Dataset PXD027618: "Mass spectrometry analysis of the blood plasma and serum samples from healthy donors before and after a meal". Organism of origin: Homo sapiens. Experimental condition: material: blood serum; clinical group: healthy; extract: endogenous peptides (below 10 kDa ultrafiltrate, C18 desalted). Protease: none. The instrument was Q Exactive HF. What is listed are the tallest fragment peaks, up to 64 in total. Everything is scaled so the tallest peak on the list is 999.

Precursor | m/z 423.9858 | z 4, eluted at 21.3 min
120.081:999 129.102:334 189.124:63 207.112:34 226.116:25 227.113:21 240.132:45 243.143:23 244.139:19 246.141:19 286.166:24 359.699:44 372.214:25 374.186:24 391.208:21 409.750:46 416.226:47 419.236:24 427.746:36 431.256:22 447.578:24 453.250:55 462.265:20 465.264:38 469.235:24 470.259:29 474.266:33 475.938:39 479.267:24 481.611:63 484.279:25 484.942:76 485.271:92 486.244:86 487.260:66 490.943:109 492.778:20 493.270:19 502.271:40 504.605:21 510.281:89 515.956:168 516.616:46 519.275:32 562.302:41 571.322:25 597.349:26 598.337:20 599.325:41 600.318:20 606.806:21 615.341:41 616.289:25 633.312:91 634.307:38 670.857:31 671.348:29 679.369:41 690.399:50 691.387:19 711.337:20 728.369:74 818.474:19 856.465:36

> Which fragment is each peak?
y2 +LG (189.124), y4 +NK (431.256), y5 +M (562.302), y6 +K (690.399), y7^2 +K (409.750), y8^2 +E (474.266), y13^3 (515.956), b3 +FSR (391.208), b4 +Q (519.275), b5 +N (633.312), b8^2 +IEK (502.271), y8-18^2 (465.264), b3-17 (374.186), b5-17 (616.289), b8-18^2 (493.270), a2 (207.112), int. SR (244.139), int. NIEK (485.271), int. SRQN (486.244), imm. F (120.081)

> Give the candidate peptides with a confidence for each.
FSRQNIEKKMNKLG
Certainty: 99%
Alternatives: none in contention

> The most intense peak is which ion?
The m/z 120.081 peak is imm. F, meaning the immonium ion of phenylalanine.

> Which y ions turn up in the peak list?
y2, y4, y5, y6, y7, y8 and y13.